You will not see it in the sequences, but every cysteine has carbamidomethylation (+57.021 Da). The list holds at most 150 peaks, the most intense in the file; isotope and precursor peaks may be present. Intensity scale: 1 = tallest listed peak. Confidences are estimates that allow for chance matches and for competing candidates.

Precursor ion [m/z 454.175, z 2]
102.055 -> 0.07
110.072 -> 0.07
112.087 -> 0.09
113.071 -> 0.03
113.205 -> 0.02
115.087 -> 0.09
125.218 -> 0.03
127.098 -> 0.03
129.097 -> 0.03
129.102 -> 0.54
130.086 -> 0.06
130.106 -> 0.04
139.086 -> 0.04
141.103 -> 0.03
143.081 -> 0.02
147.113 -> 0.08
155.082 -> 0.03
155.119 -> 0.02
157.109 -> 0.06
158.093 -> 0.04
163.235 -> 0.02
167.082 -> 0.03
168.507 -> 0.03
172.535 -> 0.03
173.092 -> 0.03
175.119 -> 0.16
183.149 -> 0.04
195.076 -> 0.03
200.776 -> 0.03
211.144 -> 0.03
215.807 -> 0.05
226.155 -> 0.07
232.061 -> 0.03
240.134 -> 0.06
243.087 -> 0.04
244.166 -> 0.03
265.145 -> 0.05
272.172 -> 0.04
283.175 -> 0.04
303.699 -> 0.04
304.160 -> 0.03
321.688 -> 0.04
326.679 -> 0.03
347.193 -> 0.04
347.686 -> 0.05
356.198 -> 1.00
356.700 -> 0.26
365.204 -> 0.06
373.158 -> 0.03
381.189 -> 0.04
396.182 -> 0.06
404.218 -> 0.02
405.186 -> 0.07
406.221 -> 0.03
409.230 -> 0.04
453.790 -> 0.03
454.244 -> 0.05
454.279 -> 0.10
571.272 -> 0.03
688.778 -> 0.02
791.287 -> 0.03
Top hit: unidentified
Neutral mass: 906.335 Da

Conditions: The origin of the sample is Homo sapiens. Sample details: material: cultured cells (cell line). Mass spectrometer used: Q Exactive HF.